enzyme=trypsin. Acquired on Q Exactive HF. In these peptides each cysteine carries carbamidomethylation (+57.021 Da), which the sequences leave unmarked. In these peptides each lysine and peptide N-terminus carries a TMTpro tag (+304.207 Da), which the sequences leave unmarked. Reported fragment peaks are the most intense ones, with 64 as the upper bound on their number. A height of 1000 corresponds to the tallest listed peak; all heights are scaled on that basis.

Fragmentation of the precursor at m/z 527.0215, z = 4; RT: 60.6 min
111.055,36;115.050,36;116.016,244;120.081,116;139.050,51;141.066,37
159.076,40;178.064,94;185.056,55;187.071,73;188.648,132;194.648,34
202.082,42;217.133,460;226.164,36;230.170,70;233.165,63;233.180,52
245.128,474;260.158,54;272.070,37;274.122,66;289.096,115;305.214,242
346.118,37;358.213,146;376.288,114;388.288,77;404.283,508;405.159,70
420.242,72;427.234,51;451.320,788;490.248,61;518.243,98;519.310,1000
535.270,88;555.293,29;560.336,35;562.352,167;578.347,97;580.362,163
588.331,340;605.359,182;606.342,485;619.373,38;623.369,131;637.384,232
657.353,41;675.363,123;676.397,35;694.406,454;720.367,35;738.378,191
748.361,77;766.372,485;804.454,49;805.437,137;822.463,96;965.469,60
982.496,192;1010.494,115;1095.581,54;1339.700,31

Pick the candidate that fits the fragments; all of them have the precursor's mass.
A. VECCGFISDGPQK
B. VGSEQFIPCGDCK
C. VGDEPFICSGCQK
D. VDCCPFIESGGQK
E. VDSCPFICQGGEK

Answer: E
Matches (b and y ions) = 3 for A, 4 for B, 3 for C, 4 for D and 14 for E.

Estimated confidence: 99%
Assignments: [(519.310, "b2"), (451.320, "y1"), (404.283, "b1"), (766.372, "b4"), (606.342, "b3"), (245.128, "int PF"), (217.133, "int PF-28"), (694.406, "y4"), (588.331, "b3-18"), (305.214, "whole tag"), (637.384, "y3"), (982.496, "y6"), (738.378, "a4"), (562.352, "y2-18"), (580.362, "y2"), (358.213, "int PFI"), (805.437, "y5-17"), (120.081, "imm(F)"), (1010.494, "b6"), (289.096, "int CQ"), (376.288, "a1"), (518.243, "int CPFI"), (578.347, "a3"), (822.463, "y5"), (748.361, "b4-18"), (187.071, "int GE"), (405.159, "int CPF"), (274.122, "int IC"), (965.469, "y6-17"), (1095.581, "y7"), (804.454, "y5-18"), (159.076, "int GE-28"), (619.373, "y3-18"), (346.118, "int CQG"), (226.164, "y1(2+)"), (115.050, "int GG"), (676.397, "y4-18"), (1339.700, "y9")]